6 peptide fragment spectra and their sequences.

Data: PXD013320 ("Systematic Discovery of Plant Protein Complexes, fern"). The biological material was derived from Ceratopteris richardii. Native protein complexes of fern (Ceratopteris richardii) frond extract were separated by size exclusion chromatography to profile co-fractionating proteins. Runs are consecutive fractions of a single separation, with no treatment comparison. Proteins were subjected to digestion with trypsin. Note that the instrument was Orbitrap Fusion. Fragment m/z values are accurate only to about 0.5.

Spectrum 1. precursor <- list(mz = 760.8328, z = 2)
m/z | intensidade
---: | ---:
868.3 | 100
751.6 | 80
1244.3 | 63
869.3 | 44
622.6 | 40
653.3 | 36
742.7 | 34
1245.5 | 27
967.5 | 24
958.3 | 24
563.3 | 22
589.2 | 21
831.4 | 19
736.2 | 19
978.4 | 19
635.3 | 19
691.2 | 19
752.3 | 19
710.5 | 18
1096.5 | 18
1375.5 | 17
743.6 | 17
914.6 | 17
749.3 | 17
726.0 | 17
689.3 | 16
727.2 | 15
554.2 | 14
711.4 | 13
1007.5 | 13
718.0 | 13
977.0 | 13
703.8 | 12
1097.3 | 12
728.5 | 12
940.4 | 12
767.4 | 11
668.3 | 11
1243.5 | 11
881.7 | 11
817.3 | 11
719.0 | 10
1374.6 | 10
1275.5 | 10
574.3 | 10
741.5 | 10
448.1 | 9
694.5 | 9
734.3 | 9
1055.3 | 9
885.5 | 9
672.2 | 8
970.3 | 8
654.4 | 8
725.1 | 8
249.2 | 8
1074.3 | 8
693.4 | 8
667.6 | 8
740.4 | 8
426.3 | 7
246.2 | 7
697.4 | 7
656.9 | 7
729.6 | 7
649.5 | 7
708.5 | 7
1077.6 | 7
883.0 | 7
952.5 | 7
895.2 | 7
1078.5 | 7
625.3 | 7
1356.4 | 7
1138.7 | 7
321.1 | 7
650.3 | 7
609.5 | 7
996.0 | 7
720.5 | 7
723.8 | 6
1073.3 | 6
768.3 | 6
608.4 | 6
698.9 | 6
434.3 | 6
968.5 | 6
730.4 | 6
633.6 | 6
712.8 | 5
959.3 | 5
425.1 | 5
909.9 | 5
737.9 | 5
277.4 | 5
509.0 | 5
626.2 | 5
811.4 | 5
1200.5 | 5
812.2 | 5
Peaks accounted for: 868.3 -> y8+, 751.6 -> p-H2O++, 869.3 -> y8+ isotope, 622.6 -> y11++, 653.3 -> b6+, 967.5 -> y9+, 958.3 -> b9+, 563.3 -> y5+, 635.3 -> b6-H2O+, 710.5 -> y6+, 1096.5 -> y10+, 749.3 -> y7-H2O+, 554.2 -> b5+, 703.8 -> y12++, 940.4 -> b9-H2O+, 767.4 -> y7+, 1243.5 -> y11+, 1374.6 -> b13+, 1275.5 -> b12+, 448.1 -> y4+, 654.4 -> b6+ isotope, 693.4 -> y6-NH3+, 246.2 -> y2+, 625.3 -> a6+, 1073.3 -> b10+, 768.3 -> y7+ isotope, 968.5 -> y9+ isotope, 959.3 -> b9+ isotope, 425.1 -> b4+, 811.4 -> b8+
Shortlist:
#1 GGYM[+15.9949]EVTGFDSDVK (prob. 99%)
Matched intensity: 44%
Measured neutral mass: 1519.651 Da

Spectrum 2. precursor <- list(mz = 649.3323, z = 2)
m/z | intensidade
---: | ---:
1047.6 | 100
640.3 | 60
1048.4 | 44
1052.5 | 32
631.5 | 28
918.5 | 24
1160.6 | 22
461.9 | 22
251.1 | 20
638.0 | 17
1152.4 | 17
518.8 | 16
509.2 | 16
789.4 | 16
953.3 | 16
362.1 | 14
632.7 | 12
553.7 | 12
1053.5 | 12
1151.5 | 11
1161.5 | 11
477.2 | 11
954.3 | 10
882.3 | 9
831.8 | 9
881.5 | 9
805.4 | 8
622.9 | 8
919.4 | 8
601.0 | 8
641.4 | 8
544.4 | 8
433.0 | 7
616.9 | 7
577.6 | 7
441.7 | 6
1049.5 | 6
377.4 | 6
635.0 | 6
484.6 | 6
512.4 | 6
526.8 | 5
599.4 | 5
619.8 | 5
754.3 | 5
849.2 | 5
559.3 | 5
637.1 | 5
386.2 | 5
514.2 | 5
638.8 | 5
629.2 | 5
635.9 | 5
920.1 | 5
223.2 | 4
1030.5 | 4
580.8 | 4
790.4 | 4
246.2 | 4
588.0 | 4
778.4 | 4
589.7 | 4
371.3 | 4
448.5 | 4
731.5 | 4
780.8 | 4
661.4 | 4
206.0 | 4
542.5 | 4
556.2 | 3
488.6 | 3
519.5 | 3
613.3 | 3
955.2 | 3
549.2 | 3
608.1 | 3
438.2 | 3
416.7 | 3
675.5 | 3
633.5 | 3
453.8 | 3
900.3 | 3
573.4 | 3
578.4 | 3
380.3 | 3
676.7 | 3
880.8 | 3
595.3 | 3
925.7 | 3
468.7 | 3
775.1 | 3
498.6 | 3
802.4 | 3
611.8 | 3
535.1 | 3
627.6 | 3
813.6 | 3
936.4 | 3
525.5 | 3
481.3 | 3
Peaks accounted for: 1047.6 -> y9+, 640.3 -> p-H2O++, 1048.4 -> y9+ isotope, 1052.5 -> b9+, 918.5 -> y8+, 1160.6 -> y10+, 251.1 -> b2+, 509.2 -> b4+, 789.4 -> y7+, 953.3 -> b8+, 362.1 -> b3-H2O+, 1053.5 -> b9+ isotope, 1151.5 -> b10+, 1161.5 -> y10+ isotope, 477.2 -> b8++, 954.3 -> b8+ isotope, 882.3 -> b7+, 919.4 -> y8+ isotope, 754.3 -> b6+, 790.4 -> y7+ isotope, 246.2 -> y2+, 380.3 -> b3+, 936.4 -> b8-NH3+
Shortlist:
#1 HLEENMQAVVK (prob. 99%)
Matched intensity: 51%
Measured neutral mass: 1296.650 Da

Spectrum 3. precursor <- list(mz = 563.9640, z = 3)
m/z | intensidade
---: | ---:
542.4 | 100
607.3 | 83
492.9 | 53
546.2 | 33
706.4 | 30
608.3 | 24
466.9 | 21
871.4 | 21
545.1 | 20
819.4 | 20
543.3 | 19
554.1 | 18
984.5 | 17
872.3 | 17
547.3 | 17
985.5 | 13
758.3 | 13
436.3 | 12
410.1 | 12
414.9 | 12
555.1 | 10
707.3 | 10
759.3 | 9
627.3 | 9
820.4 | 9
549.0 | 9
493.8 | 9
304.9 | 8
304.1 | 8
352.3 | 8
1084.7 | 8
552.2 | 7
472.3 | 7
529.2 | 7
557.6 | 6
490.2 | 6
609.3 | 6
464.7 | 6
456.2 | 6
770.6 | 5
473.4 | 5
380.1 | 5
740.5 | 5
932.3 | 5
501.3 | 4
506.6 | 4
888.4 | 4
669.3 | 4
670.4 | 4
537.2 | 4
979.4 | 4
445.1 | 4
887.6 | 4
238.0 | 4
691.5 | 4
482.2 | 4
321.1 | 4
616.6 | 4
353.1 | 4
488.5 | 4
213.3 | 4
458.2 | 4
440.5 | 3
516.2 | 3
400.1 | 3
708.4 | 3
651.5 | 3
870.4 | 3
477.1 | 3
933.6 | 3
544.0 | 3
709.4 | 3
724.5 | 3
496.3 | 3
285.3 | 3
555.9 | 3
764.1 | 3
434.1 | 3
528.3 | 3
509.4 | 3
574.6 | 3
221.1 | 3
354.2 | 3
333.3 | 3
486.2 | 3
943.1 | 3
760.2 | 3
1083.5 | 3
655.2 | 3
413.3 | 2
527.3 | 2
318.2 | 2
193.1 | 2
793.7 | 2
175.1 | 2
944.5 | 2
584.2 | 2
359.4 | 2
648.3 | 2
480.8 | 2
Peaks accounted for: 542.4 -> b10++, 607.3 -> y5+, 492.9 -> b9++, 706.4 -> y6+, 608.3 -> y5+ isotope, 466.9 -> y8++, 871.4 -> b8+, 819.4 -> y7+, 984.5 -> b9+, 985.5 -> b9+ isotope, 758.3 -> b7+, 436.3 -> b8++, 410.1 -> y7++, 707.3 -> y6+ isotope, 627.3 -> b6+, 820.4 -> y7+ isotope, 1083.5 -> b10+
Shortlist:
#1 SPEEALMILVPEAYK (prob. 90%)
Matched intensity: 50%
Taxon: Ceratopteris richardii
Measured neutral mass: 1688.870 Da

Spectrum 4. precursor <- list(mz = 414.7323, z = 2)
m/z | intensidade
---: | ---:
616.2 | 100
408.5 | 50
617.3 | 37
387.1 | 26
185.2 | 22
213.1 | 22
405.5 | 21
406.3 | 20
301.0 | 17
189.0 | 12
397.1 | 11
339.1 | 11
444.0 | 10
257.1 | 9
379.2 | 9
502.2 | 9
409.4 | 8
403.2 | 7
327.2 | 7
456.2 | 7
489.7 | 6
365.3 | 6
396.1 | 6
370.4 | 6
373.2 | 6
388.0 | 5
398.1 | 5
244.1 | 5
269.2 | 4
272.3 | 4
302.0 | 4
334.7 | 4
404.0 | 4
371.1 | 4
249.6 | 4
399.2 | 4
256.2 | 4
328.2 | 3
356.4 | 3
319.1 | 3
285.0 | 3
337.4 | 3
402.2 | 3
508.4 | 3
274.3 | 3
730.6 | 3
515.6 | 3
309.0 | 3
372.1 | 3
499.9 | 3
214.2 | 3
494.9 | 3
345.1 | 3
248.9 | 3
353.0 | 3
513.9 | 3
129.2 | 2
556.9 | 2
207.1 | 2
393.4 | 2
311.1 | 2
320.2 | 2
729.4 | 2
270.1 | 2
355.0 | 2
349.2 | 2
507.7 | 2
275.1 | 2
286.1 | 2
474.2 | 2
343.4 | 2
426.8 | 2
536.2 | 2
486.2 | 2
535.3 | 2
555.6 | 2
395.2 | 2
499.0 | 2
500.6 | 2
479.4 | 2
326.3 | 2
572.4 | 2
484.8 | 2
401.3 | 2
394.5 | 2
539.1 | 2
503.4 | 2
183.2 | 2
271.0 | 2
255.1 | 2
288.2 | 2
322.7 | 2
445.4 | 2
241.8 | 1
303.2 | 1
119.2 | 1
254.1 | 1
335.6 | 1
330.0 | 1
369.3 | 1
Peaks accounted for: 616.2 -> y5+, 617.3 -> y5+ isotope, 185.2 -> a2+, 213.1 -> b2+, 405.5 -> p-H2O++, 502.2 -> y4+, 327.2 -> b3+, 456.2 -> b4+, 373.2 -> y3+, 272.3 -> y2+, 729.4 -> y6+, 503.4 -> y4+ isotope
Shortlist:
#1 VINETPR (prob. 98%)
Matched intensity: 38%
Measured neutral mass: 827.450 Da

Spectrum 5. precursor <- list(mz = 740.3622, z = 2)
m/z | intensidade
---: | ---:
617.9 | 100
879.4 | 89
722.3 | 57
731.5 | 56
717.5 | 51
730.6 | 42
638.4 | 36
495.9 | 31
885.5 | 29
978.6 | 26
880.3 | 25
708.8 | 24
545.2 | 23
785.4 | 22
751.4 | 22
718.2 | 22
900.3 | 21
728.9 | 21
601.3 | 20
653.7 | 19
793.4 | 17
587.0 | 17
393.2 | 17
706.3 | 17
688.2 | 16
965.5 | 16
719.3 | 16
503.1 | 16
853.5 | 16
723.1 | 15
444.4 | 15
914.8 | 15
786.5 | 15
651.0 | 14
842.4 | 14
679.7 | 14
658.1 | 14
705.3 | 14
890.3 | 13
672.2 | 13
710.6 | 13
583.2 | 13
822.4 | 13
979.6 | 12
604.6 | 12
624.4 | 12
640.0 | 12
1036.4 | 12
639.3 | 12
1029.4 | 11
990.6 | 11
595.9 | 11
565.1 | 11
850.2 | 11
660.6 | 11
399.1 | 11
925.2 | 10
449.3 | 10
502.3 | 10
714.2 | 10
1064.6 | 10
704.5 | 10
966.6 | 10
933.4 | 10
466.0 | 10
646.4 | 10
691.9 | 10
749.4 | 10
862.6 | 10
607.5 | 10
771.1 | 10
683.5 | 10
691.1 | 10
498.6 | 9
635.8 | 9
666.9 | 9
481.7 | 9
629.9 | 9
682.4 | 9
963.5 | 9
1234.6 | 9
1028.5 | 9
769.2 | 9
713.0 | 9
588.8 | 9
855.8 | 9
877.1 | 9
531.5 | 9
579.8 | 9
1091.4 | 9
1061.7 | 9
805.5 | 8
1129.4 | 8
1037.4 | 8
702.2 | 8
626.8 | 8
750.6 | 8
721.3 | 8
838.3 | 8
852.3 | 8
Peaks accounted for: 879.4 -> y9+, 731.5 -> p-H2O++, 638.4 -> y6+, 978.6 -> y10+, 880.3 -> y9+ isotope, 751.4 -> y7+, 601.3 -> b6+, 842.4 -> b9+, 583.2 -> b6-H2O+, 822.4 -> y8+, 979.6 -> y10+ isotope, 639.3 -> y6+ isotope, 502.3 -> b5+
Shortlist:
#1 EDGSLVGALSTDTSK (prob. 99%)
Matched intensity: 21%
Taxon: Ceratopteris richardii
Measured neutral mass: 1478.710 Da

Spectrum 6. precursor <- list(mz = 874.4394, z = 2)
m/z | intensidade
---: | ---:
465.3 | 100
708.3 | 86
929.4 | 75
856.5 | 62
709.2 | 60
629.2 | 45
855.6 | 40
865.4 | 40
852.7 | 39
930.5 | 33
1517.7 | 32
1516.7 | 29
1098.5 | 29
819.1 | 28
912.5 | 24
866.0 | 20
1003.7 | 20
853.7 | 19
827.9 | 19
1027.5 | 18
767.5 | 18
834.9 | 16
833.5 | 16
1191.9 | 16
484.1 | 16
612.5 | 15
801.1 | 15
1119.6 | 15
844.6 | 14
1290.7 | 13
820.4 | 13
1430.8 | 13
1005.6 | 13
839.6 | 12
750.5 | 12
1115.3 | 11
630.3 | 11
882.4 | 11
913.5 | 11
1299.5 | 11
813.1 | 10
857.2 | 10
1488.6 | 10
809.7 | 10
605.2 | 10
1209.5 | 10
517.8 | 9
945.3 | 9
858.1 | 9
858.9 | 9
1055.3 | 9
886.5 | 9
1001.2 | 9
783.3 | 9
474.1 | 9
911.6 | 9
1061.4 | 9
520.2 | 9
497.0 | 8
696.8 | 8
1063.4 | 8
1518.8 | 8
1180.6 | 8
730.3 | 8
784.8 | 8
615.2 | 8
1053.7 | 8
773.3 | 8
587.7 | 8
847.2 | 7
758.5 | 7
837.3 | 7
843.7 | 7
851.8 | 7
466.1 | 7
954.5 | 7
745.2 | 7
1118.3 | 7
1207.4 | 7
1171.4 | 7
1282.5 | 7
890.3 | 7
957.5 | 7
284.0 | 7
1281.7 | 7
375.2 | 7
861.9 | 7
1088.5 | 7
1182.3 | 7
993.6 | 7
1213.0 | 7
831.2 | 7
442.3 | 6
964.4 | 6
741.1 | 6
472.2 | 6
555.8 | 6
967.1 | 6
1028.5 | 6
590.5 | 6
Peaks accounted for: 465.3 -> y9++, 929.4 -> y9+, 629.2 -> y6+, 865.4 -> p-H2O++, 930.5 -> y9+ isotope, 1517.7 -> b15+ isotope, 1516.7 -> b15+, 1098.5 -> y11-NH3+, 912.5 -> y9-NH3+, 767.5 -> y15++ or y7-H2O+, 1119.6 -> b11+, 1115.3 -> y11+, 630.3 -> y6+ isotope, 913.5 -> y9-NH3+ isotope, 1299.5 -> y13+, 605.2 -> a6+, 945.3 -> b10-H2O+, 520.2 -> b5+, 615.2 -> b6-H2O+, 1282.5 -> y13-NH3+, 284.0 -> b3-H2O+, 1281.7 -> y13-H2O+
Shortlist:
#1 TLSFAIADGSRPGNEGR (prob. 90%)
Matched intensity: 35%
Taxon: Ceratopteris richardii
Measured neutral mass: 1746.864 Da